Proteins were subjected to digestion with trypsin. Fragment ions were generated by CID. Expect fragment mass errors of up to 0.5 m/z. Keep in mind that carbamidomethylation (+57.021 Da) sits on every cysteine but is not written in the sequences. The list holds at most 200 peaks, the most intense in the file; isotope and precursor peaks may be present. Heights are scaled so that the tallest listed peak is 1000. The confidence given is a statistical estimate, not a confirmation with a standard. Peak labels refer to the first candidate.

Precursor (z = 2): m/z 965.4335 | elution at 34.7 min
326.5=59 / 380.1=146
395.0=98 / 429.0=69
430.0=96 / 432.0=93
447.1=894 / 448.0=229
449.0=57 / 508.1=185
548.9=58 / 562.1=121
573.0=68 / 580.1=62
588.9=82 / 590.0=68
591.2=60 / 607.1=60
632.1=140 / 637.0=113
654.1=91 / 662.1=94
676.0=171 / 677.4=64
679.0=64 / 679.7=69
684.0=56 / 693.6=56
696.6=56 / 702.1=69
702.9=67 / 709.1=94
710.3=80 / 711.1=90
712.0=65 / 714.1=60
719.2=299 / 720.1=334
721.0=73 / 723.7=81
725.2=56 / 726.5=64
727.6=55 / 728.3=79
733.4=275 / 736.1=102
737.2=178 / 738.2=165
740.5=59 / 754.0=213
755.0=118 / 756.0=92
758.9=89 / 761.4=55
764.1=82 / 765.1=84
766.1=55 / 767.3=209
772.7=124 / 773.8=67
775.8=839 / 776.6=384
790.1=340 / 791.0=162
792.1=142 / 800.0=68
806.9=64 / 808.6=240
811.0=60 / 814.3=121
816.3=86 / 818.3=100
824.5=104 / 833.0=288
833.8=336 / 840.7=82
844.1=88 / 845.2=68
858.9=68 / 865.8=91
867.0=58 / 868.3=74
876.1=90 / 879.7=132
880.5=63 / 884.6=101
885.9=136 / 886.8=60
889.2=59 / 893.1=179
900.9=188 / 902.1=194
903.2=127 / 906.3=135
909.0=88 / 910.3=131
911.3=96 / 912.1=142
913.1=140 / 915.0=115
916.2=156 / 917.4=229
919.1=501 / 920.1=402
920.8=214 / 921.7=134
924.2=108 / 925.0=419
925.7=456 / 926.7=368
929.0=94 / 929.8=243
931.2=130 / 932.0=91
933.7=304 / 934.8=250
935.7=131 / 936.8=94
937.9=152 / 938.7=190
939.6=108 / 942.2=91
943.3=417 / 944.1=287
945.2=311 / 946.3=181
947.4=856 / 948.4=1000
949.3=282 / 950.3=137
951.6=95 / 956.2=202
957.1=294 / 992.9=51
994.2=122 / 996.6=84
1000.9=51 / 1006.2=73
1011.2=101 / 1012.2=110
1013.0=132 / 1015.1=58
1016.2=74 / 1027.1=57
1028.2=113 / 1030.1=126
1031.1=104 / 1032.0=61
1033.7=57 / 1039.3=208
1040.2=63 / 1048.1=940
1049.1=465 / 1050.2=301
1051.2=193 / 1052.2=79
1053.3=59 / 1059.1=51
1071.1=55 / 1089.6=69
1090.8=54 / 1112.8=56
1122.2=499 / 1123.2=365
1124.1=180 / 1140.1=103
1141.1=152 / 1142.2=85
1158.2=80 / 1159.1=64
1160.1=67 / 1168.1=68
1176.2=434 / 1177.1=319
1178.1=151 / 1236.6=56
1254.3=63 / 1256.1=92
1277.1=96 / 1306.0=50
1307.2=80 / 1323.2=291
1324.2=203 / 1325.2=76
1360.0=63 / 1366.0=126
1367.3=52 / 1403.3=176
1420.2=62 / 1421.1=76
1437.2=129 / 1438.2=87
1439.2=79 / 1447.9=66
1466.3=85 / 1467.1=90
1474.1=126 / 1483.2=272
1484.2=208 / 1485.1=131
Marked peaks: 1048.1 -> y(9), 447.1 -> y(4), 775.8 -> y(13) 2+, 919.1 -> y(8), 1122.2 -> b(9)-H2O, 1049.1 -> y(9) isotope, 1176.2 -> y(10), 1123.2 -> b(9)-H2O isotope, 790.1 -> y(7), 1177.1 -> y(10) isotope, 1323.2 -> y(11), 448.0 -> y(4) isotope, 754.0 -> b(6), 1324.2 -> y(11) isotope, 956.2 -> precursor-H2O 2+, 737.2 -> b(6)-NH3, 676.0 -> y(6), 791.0 -> y(7) isotope, 380.1 -> b(3), 994.2 -> b(8)-NH3, 562.1 -> y(5), 755.0 -> b(6) isotope, 736.1 -> b(6)-H2O, 1011.2 -> b(8), 429.0 -> y(4)-H2O, 1254.3 -> b(10), 607.1 -> b(5)
Peptide: TYDLNFKEENNDGSQR, almost certain
Mods: none
Elemental formula: C80H120N24O32
Calculated monoisotopic mass: 1928.8500 Da
Share of listed intensity explained: 26%
Bond coverage: 9 of 15
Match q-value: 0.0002